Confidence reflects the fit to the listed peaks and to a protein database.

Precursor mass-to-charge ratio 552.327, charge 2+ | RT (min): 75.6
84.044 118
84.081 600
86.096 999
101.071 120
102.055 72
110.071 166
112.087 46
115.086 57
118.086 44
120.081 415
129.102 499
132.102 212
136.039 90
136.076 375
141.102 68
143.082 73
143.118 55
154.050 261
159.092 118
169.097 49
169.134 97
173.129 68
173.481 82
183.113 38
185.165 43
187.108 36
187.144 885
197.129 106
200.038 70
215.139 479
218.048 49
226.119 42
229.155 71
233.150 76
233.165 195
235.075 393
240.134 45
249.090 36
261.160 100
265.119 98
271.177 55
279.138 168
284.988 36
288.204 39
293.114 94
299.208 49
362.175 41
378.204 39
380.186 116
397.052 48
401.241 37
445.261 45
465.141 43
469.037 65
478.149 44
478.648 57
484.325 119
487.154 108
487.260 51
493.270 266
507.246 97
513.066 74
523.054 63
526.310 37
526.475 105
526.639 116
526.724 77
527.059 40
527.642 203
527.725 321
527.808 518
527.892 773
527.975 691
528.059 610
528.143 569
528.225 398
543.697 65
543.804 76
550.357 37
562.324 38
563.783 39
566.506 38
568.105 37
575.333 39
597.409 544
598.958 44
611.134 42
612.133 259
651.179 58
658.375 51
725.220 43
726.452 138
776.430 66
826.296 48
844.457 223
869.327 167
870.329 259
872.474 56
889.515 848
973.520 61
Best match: TIYEPVIRL (0.95)
Cleavages seen: 5 of 8 | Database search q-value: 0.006 | Species: Homo sapiens
Annotated peaks:
- 84.044: imm(E-H2O)
- 86.096: imm(L/I)
- 102.055: imm(E)
- 112.087: imm(R-NH3)
- 132.102: y1
- 136.076: imm(Y)
- 187.144: a2
- 197.129: b2-H2O
- 215.139: b2
- 271.177: y2-NH3
- 288.204: y2
- 299.208: y5++
- 378.204: b3
- 445.261: y7++
- 507.246: b4
- 597.409: y5
- 726.452: y6
- 889.515: y7

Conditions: Taxonomy: Homo sapiens. Sample conditions: run type: fraction series; strain: SK-N-MC expressing HLA-A*02:01; material: cells; health: Ewing sarcoma; treatment: interferon gamma; dose: 100 IU/mL; time: 24 h; extract: HLA class I peptides (bb7.2 immunoprecipitation); fraction: 7. The spectra come from peptides that were not subjected to protease digestion. Fragmentation by HCD; spectra measured on Orbitrap Fusion.